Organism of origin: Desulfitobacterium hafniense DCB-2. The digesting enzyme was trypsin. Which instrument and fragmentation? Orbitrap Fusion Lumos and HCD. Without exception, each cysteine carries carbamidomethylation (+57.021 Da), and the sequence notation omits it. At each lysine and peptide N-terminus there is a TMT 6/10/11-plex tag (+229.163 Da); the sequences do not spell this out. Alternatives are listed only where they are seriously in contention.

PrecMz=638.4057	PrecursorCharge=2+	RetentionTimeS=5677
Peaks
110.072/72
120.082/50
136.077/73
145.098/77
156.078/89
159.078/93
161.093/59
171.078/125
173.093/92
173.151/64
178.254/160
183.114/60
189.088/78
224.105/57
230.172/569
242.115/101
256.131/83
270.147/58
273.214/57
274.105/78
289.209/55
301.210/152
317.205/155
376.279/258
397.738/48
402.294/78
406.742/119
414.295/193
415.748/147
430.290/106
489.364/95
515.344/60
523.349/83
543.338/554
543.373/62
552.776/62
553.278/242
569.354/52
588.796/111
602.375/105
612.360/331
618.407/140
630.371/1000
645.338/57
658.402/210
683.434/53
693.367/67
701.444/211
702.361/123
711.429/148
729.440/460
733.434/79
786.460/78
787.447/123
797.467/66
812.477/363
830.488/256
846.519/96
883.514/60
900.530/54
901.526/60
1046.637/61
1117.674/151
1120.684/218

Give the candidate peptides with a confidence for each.
- SLLDELK | secure, 99%

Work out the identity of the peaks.
cleaved tag 230.172
y_1 376.279
b_4 658.402
b_1 317.205
y_3 618.407
b_5 787.447
b_2 430.290
y_5 846.519
y_2 489.364
y_4 733.434
a_2 402.294
b_3 543.373
b_6 isotope 901.526
a_1 289.209
b_6 900.530

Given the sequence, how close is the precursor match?
The calculated m/z comes out at 638.3999, for an error of +9.2 ppm.

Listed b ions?
b1, b2, b3, b4, b5 and b6.